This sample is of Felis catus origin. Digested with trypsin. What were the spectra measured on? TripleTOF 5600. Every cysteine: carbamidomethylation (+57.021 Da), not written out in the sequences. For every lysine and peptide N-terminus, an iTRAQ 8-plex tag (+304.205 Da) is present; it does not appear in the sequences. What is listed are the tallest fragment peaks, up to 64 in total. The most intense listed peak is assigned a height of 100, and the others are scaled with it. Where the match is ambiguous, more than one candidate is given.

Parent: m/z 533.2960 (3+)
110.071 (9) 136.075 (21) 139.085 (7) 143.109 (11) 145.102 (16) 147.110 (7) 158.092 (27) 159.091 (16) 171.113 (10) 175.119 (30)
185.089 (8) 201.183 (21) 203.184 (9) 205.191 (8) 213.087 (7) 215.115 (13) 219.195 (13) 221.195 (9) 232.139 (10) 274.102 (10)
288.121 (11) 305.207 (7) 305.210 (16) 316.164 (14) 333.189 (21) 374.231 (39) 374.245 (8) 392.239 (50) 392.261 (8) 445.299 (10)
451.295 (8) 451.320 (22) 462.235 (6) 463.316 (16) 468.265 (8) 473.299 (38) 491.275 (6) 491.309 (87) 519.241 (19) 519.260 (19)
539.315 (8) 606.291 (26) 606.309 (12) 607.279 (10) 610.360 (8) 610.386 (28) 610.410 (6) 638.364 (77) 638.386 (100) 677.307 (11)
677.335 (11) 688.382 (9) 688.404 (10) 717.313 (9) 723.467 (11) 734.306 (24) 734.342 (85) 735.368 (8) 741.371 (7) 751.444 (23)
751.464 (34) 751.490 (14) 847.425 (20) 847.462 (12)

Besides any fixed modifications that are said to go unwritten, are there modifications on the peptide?
No, none to report.

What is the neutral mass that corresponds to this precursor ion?
1596.866 Da; that is (m/z − 1.00728) times 3.

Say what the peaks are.
175.119 (y1 +R), 232.139 (y2 +G), 333.189 (y3 +T), 462.235 (y4 +E), 519.260 (y5 +G), 606.291 (y6 +S), 677.335 (y7 +A), 734.342 (y8 +G), 847.425 (y9 +L), 392.239 (b1 +S), 491.309 (b2 +V), 638.386 (b3 +F), 751.464 (b4 +I), 158.092 (y1-NH3), 215.115 (y2-NH3), 316.164 (y3-NH3), 717.313 (y8-NH3), 473.299 (b2-H2O), 463.316 (a2), 610.386 (a3), 723.467 (a4), 171.113 (internal-LG), 274.102 (internal-SGE), 288.121 (internal-GET), 374.245 (internal-FIL), 305.210 (tag ion)

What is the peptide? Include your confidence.
SVFILGASGETGR (near certain)

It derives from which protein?
Protein HTATIP2 (HTATIP2, A0ABI7Z7N9), residues 70 to 82.

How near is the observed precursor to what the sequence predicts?
Calc. m/z 533.2999, error -7.3 ppm.

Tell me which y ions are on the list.
y1, y2, y3, y4, y5, y6, y7, y8 and y9.

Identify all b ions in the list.
b1, b2, b3 and b4.